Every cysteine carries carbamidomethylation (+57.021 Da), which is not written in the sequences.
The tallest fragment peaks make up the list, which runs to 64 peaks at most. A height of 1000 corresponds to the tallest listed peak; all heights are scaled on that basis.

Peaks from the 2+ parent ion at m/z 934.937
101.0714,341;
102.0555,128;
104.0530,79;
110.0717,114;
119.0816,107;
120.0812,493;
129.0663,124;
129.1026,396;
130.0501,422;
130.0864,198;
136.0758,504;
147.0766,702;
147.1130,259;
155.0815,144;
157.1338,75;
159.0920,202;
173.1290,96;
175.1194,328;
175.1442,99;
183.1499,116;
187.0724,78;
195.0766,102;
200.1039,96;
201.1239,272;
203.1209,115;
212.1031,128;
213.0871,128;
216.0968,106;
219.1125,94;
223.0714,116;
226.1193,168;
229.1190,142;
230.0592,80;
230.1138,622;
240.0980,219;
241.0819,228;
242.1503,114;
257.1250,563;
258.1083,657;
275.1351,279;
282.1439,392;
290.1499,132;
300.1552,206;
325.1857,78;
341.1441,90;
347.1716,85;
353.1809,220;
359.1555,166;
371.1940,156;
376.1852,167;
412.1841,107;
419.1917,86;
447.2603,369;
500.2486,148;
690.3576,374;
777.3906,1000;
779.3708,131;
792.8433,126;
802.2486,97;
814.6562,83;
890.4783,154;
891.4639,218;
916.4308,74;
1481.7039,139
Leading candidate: EVAAFAQFGSDLDAATQQ
How sure: very likely, 90%
Close rivals: nothing close
Mods: none
Elemental formula: C81H121N21O30
Monoisotopic mass: 1867.8588 Da
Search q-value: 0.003
Protein: ATP synthase F(1) complex subunit alpha, mitochondrial (ATP5F1A, P25705)
Species: Homo sapiens
Neutral mass: 1867.859 Da
What each peak is:
147.0766,y1
275.1351,y2
376.1852,y3
229.1190,b2
300.1552,b3
371.1940,b4
129.0663,y1-H2O
130.0501,y1-NH3
257.1250,y2-H2O
258.1083,y2-NH3
359.1555,y3-NH3
282.1439,b3-H2O
353.1809,b4-H2O
500.2486,b5-H2O
102.0555,a1
201.1239,a2
242.1503,internal-VAA
290.1499,internal-AAF
347.1716,internal-FAQ
101.0714,Imm-Q
120.0812,Imm-F

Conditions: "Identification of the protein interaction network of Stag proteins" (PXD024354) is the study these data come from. This one is from Homo sapiens. The sample: strain: HCT116 RAD21-mAID-mClover OsTIR1; material: chromatin-bound protein immunoprecipitate. The digestion used trypsin. The experiment used Q Exactive as its mass spectrometer. Peaks come from MaxQuant's processed lists, in which most multiply charged fragments are given as 1+.